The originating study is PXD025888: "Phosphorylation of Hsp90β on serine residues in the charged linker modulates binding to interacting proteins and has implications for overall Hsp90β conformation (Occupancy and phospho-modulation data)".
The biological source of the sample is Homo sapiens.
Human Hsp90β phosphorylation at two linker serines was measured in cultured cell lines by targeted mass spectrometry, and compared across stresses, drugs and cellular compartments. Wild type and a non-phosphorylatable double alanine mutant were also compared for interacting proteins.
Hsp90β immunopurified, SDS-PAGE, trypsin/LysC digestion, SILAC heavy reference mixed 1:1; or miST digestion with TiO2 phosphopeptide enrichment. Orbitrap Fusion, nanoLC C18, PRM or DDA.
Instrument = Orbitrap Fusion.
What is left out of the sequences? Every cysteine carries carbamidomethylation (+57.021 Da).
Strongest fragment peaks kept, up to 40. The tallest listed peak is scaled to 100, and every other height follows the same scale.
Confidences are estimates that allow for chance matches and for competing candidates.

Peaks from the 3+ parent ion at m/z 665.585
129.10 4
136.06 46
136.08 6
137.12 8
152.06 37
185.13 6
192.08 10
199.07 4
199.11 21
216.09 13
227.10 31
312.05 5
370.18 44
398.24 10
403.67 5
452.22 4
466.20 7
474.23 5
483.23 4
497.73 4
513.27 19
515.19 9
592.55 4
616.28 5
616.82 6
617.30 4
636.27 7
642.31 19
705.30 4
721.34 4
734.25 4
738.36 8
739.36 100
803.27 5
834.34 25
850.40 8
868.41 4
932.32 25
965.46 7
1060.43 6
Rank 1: K[Label:13C(6)15N(2)]AEDS[Phospho]DS[Phospho]EPEPEDNVR[Label:13C(6)15N(4)]
ID confidence: firm, 99%
Runners-up: none in contention
Molecular formula: C60[13C]12H115N15[15N]6O40P2; Theoretical neutral mass: 1993.7310 Da; Intensity explained: 61%; Backbone bonds with an ion: 9 of 15; Source protein: 5'-3' exoribonuclease 2 (XRN2, Q9H0D6); Protein's organism: Homo sapiens; Neutral mass: 1993.733 Da; Order not shown by the fragments: K1-D4, S5-D6, S7-E8, N14-V15
Annotation: y1 at 185.13; internal-EP-CO at 199.11; internal-EP at 227.10; y6++ at 370.18; y3 at 398.24; b4 at 452.22; y8-H2O++ at 474.23; y8++ at 483.23; y4 at 513.27; b9-H3PO4++ at 515.19; b6-H3PO4 at 636.27; y5 at 642.31; y6-H2O at 721.34; b6 at 734.25; y6 at 739.36; b7-H3PO4 at 803.27; y7-H2O at 850.40; y7 at 868.41; b8-H3PO4 at 932.32; y8 at 965.46